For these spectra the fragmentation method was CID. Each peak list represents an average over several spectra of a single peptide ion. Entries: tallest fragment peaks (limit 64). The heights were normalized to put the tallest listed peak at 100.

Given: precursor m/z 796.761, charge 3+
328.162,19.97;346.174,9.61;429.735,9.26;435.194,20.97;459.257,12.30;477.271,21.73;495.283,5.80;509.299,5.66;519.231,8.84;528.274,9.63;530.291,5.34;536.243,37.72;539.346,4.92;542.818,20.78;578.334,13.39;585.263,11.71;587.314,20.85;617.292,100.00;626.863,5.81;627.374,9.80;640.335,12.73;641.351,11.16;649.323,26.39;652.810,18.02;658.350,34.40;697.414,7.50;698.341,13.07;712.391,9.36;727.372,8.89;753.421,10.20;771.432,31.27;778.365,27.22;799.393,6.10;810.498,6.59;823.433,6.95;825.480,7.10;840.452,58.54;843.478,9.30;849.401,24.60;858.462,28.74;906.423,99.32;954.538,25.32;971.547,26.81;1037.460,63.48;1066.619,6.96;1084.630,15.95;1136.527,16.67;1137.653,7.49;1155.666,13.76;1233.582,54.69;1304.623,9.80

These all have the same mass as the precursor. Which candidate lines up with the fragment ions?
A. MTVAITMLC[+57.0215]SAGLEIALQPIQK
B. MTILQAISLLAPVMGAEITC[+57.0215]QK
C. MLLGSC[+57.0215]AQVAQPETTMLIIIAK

B. Ion matches (b and y): 0 for A, 22 for B and 0 for C.

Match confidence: 99%
Assigned peaks:
| m/z | ion |
|---|---|
| 328.162 | b3-H2O |
| 346.174 | b3 |
| 435.194 | y3 |
| 459.257 | b4 |
| 519.231 | y9^2+ |
| 536.243 | y4 |
| 585.263 | internal PVMGAE |
| 587.314 | b5 |
| 617.292 | y11^2+ |
| 640.335 | b6-H2O |
| 649.323 | y5 |
| 652.810 | y12^2+ |
| 658.350 | b6 |
| 753.421 | b7-H2O |
| 771.432 | b7 |
| 778.365 | y6 |
| 840.452 | b8-H2O |
| 849.401 | y7 |
| 858.462 | b8 |
| 906.423 | y8 |
| 971.547 | b9 |
| 1037.460 | y9 |
| 1066.619 | b10-H2O |
| 1084.630 | b10 |
| 1136.527 | y10 |
| 1137.653 | b11-H2O |
| 1155.666 | b11 |
| 1233.582 | y11 |
| 1304.623 | y12 |